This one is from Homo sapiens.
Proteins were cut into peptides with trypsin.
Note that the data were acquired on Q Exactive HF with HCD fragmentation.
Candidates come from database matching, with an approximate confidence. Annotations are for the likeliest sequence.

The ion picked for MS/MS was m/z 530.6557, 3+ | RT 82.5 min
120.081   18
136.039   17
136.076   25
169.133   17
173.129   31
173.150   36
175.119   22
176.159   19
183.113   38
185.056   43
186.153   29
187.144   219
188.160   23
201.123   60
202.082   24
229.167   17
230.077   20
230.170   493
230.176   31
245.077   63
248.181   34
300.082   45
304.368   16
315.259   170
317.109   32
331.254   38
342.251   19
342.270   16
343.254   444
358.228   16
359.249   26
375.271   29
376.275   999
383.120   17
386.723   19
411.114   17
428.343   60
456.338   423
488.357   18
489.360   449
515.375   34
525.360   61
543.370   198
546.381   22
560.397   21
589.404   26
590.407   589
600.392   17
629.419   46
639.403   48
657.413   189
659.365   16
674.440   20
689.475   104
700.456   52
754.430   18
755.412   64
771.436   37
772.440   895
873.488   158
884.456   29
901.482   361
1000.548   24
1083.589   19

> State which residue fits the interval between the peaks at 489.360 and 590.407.
A gap of 101.047 fits threonine (T), residue mass 101.048.

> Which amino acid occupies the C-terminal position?
Lysine (K)

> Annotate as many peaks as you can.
[(376.275, "y(1)"), (489.360, "y(2)"), (590.407, "y(3)"), (689.475, "y(4)"), (343.254, "b(1)"), (456.338, "b(2)"), (543.370, "b(3)"), (657.413, "b(4)"), (772.440, "b(5)"), (901.482, "b(6)"), (1000.548, "b(7)"), (359.249, "y(1)-NH3"), (525.360, "b(3)-H2O"), (639.403, "b(4)-H2O"), (754.430, "b(5)-H2O"), (755.412, "b(5)-NH3"), (884.456, "b(6)-NH3"), (1083.589, "b(8)-H2O"), (315.259, "a(1)"), (428.343, "a(2)"), (515.375, "a(3)"), (629.419, "a(4)"), (873.488, "a(6)"), (173.129, "LS-CO internal"), (183.113, "LS-H2O internal"), (201.123, "LS internal"), (202.082, "SN internal"), (230.077, "ND internal"), (245.077, "DE internal"), (317.109, "SND internal"), (230.170, "cleaved tag")]

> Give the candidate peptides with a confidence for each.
{"(+229.16)-LLSNDEVTIK(+229.16)": "99%"}

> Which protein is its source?
Protein TFG (TFG, Q92734), residues 48 to 57.

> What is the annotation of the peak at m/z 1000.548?
m/z 1000.548 = b(7); the first 7 residues (LLSNDEV), charge 1+.